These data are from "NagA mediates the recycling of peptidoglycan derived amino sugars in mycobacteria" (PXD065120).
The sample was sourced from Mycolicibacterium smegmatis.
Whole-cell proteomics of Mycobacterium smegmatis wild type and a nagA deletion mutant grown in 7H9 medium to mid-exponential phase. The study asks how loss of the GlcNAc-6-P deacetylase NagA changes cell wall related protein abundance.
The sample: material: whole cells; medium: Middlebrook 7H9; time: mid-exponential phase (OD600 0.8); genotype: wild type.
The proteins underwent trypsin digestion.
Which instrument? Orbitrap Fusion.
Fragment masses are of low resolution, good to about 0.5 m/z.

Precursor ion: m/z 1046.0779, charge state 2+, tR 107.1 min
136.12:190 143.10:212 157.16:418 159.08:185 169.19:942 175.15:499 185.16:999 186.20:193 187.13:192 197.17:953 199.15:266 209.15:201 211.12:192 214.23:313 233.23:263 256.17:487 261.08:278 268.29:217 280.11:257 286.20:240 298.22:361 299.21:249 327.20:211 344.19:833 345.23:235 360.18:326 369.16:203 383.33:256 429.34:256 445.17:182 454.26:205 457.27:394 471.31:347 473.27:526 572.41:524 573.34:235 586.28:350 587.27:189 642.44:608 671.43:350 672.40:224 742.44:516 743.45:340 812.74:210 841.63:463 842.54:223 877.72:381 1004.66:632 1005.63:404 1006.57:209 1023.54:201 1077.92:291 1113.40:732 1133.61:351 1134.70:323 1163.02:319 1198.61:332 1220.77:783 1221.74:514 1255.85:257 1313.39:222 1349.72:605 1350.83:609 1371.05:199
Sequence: LATPVFLESEYVAVVLANR, probability 99%
Modified residues: none | Elemental formula: C97H155N23O28 | Mass error: +0.0 ppm | Intensity explained: 43% | Bonds covered: 13 of 18 | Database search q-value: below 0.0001 | Protein match: DNA 3'-5' helicase (MSMEG_1255, A0QRV8) | Residues: 397-415 | Neutral mass: 2090.141 Da
Assigned peaks:
136.12 190 imm Y
143.10 212 ?
157.16 418 a2
159.08 185 ?
169.19 942 ?
175.15 499 y1
185.16 999 b2
186.20 193 ?
187.13 192 ?
197.17 953 ?
199.15 266 ?
209.15 201 ?
211.12 192 ?
214.23 313 ?
233.23 263 ?
256.17 487 ?
261.08 278 ?
268.29 217 b3-H2O
280.11 257 ?
286.20 240 b3
298.22 361 ?
299.21 249 ?
327.20 211 ?
344.19 833 ?
345.23 235 ?
360.18 326 y3
369.16 203 ?
383.33 256 b4
429.34 256 ?
445.17 182 ?
454.26 205 a5
457.27 394 ?
471.31 347 ?
473.27 526 y4
572.41 524 y5
573.34 235 y5 13C
586.28 350 ?
587.27 189 ?
642.44 608 ?
671.43 350 y6
672.40 224 ?
742.44 516 y7 or b7
743.45 340 ?
812.74 210 ?
841.63 463 y8
842.54 223 y8 13C
877.72 381 ?
1004.66 632 y9
1005.63 404 y9 13C
1006.57 209 ?
1023.54 201 ?
1077.92 291 ?
1113.40 732 ?
1133.61 351 y10
1134.70 323 ?
1163.02 319 ?
1198.61 332 ?
1220.77 783 y11
1221.74 514 y11 13C
1255.85 257 ?
1313.39 222 ?
1349.72 605 y12
1350.83 609 y12 13C
1371.05 199 ?